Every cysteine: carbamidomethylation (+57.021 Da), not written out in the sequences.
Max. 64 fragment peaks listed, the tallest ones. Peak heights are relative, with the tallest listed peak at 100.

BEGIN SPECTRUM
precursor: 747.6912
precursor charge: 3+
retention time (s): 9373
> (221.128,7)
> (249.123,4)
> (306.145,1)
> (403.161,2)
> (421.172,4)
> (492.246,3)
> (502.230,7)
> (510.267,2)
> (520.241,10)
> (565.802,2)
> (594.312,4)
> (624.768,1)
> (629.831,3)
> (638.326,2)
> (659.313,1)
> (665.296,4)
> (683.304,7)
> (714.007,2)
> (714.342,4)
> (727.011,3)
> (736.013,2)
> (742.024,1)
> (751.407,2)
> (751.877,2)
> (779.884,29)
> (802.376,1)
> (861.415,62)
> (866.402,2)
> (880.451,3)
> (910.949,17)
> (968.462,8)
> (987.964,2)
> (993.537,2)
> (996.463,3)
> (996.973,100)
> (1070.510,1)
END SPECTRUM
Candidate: TFGDVYGNEAGHIELQYTAR (0.99)
Molecular formula: C99H145N27O33
Matched intensity: 96%
Measured neutral mass: 2240.052 Da
Residues the ladder does not order: G7-E9, Y17-R20
Identified fragments:
mz,ion
221.128,a2
249.123,b2
306.145,b3
403.161,b4-H2O
421.172,b4
492.246,a5
502.230,b5-H2O
510.267,y4
520.241,b5
565.802,y9^2
594.312,y10^2
624.768,b12^2
629.831,y11^2
638.326,y5
665.296,b6-H2O
683.304,b6
714.007,y19^3
714.342,y19^3+i
751.407,y6
779.884,y14^2
802.376,b15^2
861.415,y15^2
866.402,b16^2
880.451,y7
910.949,y16^2
968.462,y17^2
987.964,y18-H2O^2
993.537,y8
996.973,y18^2
1070.510,y19^2

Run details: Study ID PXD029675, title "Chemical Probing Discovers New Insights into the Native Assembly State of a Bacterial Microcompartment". This sample is of Salmonella enterica subsp. enterica serovar Typhimurium str. LT2 origin. Recorded for this sample: strain: LT2; treatment: DSSO cross-linker. The protein sample was treated with trypsin for digestion. Measured on Orbitrap Fusion Lumos (CID).